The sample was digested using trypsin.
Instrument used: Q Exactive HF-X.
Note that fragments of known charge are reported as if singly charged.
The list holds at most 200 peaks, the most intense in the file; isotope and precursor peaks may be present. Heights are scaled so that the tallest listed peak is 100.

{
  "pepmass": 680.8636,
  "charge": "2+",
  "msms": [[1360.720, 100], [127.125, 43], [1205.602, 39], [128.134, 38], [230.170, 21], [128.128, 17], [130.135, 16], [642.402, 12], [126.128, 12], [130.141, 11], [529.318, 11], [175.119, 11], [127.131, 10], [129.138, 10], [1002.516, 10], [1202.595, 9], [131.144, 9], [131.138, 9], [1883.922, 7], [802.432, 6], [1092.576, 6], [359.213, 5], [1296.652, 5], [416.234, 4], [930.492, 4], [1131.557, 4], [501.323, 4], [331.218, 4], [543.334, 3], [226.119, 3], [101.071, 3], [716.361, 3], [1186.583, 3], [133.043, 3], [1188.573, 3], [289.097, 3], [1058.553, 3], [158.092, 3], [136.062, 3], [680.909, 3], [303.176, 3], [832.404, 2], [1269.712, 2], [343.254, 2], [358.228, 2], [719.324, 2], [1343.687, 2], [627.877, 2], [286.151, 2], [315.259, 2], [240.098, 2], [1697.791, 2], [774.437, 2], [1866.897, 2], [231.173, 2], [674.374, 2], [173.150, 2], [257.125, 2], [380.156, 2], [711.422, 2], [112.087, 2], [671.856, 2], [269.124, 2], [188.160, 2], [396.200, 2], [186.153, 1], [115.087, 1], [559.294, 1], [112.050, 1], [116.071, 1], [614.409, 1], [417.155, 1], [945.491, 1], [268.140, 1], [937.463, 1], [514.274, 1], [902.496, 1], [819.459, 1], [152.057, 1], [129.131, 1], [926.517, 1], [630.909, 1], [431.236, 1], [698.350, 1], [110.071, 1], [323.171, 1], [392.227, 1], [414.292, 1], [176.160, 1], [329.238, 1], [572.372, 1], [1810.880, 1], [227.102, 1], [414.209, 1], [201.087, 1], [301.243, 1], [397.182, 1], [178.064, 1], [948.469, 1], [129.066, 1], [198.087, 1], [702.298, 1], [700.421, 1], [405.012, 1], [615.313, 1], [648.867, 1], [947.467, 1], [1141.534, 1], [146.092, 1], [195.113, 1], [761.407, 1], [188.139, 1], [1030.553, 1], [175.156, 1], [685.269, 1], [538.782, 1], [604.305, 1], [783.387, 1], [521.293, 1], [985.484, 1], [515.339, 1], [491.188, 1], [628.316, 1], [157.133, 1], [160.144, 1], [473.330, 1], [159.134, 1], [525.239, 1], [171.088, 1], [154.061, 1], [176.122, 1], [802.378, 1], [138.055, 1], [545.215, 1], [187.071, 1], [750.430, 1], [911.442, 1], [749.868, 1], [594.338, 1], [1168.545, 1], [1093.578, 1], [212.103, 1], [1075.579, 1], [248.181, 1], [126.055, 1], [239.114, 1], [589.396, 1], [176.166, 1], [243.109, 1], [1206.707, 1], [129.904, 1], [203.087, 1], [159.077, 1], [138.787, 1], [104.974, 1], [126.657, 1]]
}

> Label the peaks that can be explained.
175.119 is y1, 303.176 is y2, 431.236 is y3, 559.294 is y4, 719.324 is y5, 832.404 is y6, 945.491 is y7, 1002.516 is y8, 359.213 is b1, 416.234 is b2, 529.318 is b3, 642.402 is b4, 802.432 is b5, 930.492 is b6, 1058.553 is b7, 158.092 is y1-NH3, 286.151 is y2-NH3, 414.209 is y3-NH3, 702.298 is y5-NH3, 985.484 is y8-NH3, 331.218 is a1, 501.323 is a3, 614.409 is a4, 774.437 is a5, 902.496 is a6, 1030.553 is a7, 671.856 is precursor-H2O 2+, 1360.720 is precursor, 417.155 is internal C[Carbamidomethyl]QQ, 545.215 is internal C[Carbamidomethyl]QQQ, 101.071 is immonium Q, 112.087 is immonium R-NH3, 133.043 is immonium C(cam), 230.170 is tag ion, 126.128 is tag reporter, 127.125 is tag reporter, 127.131 is tag reporter, 128.128 is tag reporter, 128.134 is tag reporter, 129.131 is tag reporter, 129.138 is tag reporter, 130.135 is tag reporter, 130.141 is tag reporter, 131.138 is tag reporter, 131.144 is tag reporter, 176.122 is y1 13C, 231.173 is tag ion 13C

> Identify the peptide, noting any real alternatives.
[TMT6plex]-EGLLC[Carbamidomethyl]QQQR, 99%

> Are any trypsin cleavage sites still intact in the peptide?
No.

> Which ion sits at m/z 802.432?
The peak at m/z 802.432 is b5: the first 5 residues (EGLLC), charge 1+.